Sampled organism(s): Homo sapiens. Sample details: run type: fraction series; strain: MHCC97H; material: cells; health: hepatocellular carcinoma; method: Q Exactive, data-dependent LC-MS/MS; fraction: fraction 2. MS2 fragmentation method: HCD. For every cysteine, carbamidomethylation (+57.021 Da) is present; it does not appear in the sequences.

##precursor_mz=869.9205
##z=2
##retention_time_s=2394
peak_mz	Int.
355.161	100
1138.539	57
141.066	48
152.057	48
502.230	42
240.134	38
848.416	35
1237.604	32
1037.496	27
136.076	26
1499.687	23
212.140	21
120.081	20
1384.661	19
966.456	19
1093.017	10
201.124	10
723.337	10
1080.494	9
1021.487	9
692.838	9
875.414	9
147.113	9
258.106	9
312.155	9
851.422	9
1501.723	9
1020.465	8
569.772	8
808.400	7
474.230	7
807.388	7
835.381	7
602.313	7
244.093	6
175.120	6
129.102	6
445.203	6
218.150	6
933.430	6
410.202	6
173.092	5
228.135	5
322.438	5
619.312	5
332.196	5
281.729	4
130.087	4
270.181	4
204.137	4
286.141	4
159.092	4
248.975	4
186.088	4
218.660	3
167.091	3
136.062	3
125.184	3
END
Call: [+43.0058]-PVDFVTADKFDENAK
Probability: 0.99
Modified residues: carbamylation on the N-terminus | Chemical formula: C77H115N19O27 | Monoisotopic mass: 1737.8210 Da | Mass error: +3.1 ppm | Protein match: Phosphoglycerate kinase 1 (PGK1, P00558) | Residues: 283-297 | Taxon: Homo sapiens | Residues whose order the peaks leave open: F10-E12
Fragment assignments:
120.081 imm(F)
129.102 y1-18
130.087 y1-17
141.066 b1
147.113 y1
173.092 int TA
186.088 int NA
201.124 y2-17
212.140 a2
218.150 y2
240.134 b2
244.093 int EN
332.196 y3
355.161 b3
502.230 b4
569.772 y10^2+
619.312 y11^2+
692.838 y12^2+
723.337 y6
851.422 y7
966.456 y8
1020.465 y9-17
1037.496 y9
1138.539 y10
1237.604 y11
1384.661 y12
1499.687 y13